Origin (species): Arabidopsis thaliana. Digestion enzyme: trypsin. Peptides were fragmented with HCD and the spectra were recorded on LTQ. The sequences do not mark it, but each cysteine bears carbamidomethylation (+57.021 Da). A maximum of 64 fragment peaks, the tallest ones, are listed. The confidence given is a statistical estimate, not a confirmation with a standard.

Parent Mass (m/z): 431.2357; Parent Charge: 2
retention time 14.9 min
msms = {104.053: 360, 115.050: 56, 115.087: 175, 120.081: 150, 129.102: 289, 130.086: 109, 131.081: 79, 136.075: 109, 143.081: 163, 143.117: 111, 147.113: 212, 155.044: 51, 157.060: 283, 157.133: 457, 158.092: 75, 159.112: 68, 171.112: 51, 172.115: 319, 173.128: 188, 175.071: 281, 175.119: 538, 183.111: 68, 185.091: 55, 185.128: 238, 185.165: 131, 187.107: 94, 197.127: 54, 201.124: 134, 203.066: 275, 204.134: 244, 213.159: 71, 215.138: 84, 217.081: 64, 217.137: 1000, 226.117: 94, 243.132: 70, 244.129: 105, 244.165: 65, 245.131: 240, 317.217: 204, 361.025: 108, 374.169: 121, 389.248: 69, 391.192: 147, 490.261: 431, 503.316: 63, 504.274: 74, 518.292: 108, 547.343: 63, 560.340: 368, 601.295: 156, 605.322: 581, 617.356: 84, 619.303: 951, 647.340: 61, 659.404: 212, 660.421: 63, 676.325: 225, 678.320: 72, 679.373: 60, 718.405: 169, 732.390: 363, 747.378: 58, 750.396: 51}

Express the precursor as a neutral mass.
By the relation M = (m/z − 1.00728) × 2, M is 860.457 Da.

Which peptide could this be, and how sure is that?
SDVGSVIGK
Chance of being right: 99%

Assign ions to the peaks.
y1-H2O 129.102 | y1-NH3 130.086 | y1 147.113 | a2 175.071 | y2-NH3 187.107 | b2 203.066 | y2 204.134 | y3 317.217 | y5 503.316 | y6 560.340 | y7 659.404

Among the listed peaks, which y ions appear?
y1, y2, y3, y5, y6 and y7.

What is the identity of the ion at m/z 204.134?
At m/z 204.134 the ion is y2, which denotes the last 2 residues (GK), charge 1+.

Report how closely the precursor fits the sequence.
Calculated m/z 431.2374 implies an error of -4.1 ppm.